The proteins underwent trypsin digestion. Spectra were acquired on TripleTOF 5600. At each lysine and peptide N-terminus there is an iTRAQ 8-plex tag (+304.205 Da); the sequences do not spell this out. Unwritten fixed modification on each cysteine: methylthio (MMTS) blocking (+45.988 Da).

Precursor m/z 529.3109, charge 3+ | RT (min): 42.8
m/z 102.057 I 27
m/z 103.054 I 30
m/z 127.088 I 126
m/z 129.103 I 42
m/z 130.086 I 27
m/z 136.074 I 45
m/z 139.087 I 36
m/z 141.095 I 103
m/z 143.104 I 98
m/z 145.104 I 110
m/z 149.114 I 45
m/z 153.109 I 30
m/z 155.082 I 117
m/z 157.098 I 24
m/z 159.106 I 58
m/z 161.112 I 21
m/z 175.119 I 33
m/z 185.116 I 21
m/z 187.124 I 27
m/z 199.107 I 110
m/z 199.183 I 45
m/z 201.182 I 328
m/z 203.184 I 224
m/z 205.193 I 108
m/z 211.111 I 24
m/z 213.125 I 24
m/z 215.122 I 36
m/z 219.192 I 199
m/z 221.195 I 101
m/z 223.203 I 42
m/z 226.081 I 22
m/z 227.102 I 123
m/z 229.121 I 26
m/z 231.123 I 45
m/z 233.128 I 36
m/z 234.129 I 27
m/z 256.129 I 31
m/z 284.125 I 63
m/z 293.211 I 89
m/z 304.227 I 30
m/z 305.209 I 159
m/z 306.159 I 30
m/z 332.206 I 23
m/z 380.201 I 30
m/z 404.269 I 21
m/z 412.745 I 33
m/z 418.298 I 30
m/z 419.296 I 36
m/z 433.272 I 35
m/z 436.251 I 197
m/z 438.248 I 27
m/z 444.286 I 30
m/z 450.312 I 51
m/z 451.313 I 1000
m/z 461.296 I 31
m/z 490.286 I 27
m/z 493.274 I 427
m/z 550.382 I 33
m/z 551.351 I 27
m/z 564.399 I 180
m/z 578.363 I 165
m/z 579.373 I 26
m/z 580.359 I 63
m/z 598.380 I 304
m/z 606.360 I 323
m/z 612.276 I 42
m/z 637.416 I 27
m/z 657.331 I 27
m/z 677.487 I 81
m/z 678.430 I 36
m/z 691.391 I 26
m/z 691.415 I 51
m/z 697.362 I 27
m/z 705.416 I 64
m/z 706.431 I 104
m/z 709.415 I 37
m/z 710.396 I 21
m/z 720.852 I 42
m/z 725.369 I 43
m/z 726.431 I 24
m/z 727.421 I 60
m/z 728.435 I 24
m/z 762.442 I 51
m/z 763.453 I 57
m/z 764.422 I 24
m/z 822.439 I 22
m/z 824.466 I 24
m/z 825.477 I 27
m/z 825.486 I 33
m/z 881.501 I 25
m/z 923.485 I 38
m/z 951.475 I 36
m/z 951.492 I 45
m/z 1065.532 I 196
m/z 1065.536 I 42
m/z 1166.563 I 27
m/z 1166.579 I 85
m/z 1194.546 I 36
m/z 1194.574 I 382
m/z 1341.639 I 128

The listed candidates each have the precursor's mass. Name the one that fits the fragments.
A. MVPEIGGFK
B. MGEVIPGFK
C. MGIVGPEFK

C = MGIVGPEFK. Matched ions (b and y): 3 for A, 5 for B and 11 for C.

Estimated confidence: 99%
Marked peaks:
- 451.313: y1
- 598.380: y2
- 727.421: y3
- 824.466: y4
- 412.745: y4^2+
- 881.501: y5
- 436.251: b1
- 493.274: b2
- 606.360: b3
- 705.416: b4
- 762.442: b5
- 709.415: y3-H2O
- 710.396: y3-NH3
- 578.363: a3
- 305.209: whole tag